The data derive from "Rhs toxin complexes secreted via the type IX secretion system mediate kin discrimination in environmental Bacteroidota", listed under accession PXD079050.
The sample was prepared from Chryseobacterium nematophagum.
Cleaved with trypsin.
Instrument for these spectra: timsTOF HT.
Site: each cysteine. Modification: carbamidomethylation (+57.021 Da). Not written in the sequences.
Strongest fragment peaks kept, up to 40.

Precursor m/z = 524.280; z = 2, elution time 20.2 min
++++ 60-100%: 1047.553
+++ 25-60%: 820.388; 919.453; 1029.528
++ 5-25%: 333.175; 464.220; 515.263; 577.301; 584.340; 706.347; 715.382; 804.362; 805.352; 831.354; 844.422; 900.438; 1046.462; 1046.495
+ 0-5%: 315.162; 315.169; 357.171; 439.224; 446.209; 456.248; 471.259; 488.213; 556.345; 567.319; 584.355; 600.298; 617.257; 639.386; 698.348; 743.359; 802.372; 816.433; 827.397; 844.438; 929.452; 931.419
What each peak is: y3 +EGK (333.175), y4 +M (464.220), y5 +L (577.301), y6 +E (706.347), y7 +N (820.388), y8 +V (919.453), b4 (471.259), b5 +L (584.340), b6 +M (715.382), b7 +E (844.422), y3-H2O (315.169), y4-H2O (446.209), y7-H2O (802.372), b5-NH3 (567.319), b6-NH3 (698.348), b7-NH3 (827.397), a5 (556.345), a7 (816.433), p (1047.553), int. VNEL (456.248)
Candidates:
1. KVNELMEGK (very strong, 99%)
Elemental formula: C44H78N12O15S
Monoisotopic mass: 1046.5430 Da
Backbone bonds with an ion: 7 of 8
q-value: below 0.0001
Source protein: Serine hydroxymethyltransferase (glyA, A0A3M7TFI4)
Residues: 408-416
Taxon: Chryseobacterium nematophagum
Neutral mass: 1046.545 Da
Stretches of unproven order: G8-K9